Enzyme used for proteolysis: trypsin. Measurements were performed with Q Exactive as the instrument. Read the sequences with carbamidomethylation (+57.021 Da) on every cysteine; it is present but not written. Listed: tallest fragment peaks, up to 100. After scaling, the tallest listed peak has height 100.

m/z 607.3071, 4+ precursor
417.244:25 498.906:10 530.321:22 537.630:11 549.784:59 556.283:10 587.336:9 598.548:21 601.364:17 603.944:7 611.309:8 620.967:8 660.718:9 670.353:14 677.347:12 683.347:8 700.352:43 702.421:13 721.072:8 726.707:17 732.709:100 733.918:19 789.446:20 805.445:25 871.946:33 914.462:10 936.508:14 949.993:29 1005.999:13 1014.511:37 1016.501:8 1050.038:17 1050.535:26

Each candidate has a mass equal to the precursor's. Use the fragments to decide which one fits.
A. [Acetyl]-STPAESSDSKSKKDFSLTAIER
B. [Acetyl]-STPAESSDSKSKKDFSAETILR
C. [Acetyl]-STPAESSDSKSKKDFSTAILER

C ([Acetyl]-STPAESSDSKSKKDFSTAILER). The b and y ions that match come to 10 for A, 9 for B and 12 for C.

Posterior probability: 0.99
Annotation: [(417.244, "y3"), (530.321, "y4"), (549.784, "y20 4+"), (601.364, "y5"), (700.352, "y19 3+"), (702.421, "y6"), (732.709, "y20 3+"), (789.446, "y7"), (805.445, "y14 2+"), (936.508, "y8"), (949.993, "y17 2+"), (1005.999, "y18-NH3 2+"), (1014.511, "y18 2+"), (1050.038, "y19 2+"), (1050.535, "y19 2+ 13C")]